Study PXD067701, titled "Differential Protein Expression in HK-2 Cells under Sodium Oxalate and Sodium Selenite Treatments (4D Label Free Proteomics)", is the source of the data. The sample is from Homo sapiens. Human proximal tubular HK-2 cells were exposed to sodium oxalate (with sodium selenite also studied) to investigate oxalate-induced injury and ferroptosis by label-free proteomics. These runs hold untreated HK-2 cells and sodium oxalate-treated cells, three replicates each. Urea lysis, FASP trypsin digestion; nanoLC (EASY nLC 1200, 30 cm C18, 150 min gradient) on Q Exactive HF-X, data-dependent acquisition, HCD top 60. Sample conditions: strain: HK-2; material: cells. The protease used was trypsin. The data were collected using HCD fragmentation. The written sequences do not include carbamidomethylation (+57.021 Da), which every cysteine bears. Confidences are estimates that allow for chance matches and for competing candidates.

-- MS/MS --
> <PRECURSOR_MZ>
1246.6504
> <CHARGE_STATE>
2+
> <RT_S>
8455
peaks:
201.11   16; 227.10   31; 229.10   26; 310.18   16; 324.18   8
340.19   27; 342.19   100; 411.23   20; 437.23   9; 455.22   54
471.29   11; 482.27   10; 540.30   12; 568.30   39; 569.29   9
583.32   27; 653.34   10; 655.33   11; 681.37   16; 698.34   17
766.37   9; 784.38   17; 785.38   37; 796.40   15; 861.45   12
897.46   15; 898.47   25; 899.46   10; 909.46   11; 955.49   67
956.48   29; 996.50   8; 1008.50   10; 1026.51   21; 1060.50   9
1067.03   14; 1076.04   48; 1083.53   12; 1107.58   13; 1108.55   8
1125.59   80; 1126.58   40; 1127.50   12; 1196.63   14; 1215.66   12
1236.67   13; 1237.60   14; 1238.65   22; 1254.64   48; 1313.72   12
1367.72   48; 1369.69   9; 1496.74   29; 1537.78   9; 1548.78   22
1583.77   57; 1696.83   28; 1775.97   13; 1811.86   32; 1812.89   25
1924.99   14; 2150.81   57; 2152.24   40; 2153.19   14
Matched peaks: 201.11 is a2; 227.10 is internal-PE; 229.10 is b2; 310.18 is y2; 324.18 is b3-H2O; 340.19 is internal-IPE; 342.19 is b3; 411.23 is y3; 455.22 is internal-PELD; 482.27 is y4; 583.32 is y5; 655.33 is internal-PELDLS; 681.37 is b6; 698.34 is y6; 785.38 is y7; 796.40 is b7; 897.46 is y17-H2O^2; 898.47 is y8; 955.49 is y9; 996.50 is b9; 1067.03 is y20-H2O^2; 1076.04 is y20^2; 1107.58 is y11-H2O; 1108.55 is y11-NH3; 1125.59 is y11; 1237.60 is y12-NH3; 1238.65 is b11; 1254.64 is y12; 1367.72 is y13; 1496.74 is y14; 1537.78 is b14; 1583.77 is y15; 1924.99 is y18
Likeliest peptide: MPIPELDLSELEGLGLSDTATYK
Est. probability: 99%
Elemental formula: C110H178N24O39S; Monoisotopic mass: 2491.2404 Da; Explained intensity: 63%; Protein's organism: Homo sapiens; Measured neutral mass: 2491.286 Da; Residues the ladder does not order: M1-P2, P4-E5, G13-L14, Y22-K23